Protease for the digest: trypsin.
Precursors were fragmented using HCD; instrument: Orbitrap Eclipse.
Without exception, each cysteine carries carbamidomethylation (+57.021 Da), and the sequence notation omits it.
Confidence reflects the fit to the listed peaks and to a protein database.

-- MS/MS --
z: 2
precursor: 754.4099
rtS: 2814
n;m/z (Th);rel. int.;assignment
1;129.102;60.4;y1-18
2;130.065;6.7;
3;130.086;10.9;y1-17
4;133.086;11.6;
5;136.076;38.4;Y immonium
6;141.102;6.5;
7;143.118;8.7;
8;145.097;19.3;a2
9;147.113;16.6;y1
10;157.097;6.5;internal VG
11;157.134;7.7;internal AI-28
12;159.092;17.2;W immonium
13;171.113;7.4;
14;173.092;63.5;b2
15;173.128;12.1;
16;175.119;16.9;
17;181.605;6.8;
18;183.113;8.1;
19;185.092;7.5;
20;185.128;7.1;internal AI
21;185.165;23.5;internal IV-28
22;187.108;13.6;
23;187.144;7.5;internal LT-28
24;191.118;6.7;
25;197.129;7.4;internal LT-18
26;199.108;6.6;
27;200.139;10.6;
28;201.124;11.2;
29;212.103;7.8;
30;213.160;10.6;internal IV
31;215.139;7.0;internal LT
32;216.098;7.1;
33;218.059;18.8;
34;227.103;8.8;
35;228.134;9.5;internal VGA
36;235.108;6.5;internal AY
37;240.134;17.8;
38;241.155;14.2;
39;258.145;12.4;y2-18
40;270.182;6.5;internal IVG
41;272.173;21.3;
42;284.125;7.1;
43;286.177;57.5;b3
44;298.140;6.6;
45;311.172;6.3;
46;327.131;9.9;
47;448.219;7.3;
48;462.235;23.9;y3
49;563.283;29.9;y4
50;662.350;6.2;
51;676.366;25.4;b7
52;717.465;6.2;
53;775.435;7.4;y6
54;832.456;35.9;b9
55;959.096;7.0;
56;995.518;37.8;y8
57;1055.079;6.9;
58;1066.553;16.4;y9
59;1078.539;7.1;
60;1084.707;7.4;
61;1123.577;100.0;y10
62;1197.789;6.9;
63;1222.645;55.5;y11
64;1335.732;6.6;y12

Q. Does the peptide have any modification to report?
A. Modifications to report: none.

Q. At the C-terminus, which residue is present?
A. Lysine [K].

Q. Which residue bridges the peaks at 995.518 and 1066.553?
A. The step is 71.035; alanine (A) has residue mass 71.037 and matches it.

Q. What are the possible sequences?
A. TAIVGAYGVLTWEK [secure]

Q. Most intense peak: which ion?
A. m/z 1123.577 = y10; the last 10 residues (GAYGVLTWEK), charge 1+.

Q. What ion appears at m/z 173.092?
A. The peak at m/z 173.092 is b2: the first 2 residues (TA), charge 1+.

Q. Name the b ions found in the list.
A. b2, b3, b7 and b9.

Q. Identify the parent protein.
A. ADP-ribosylation factor-like protein 6-interacting protein 1 (Arl6IP1, Q9VES1), residues 24 to 37.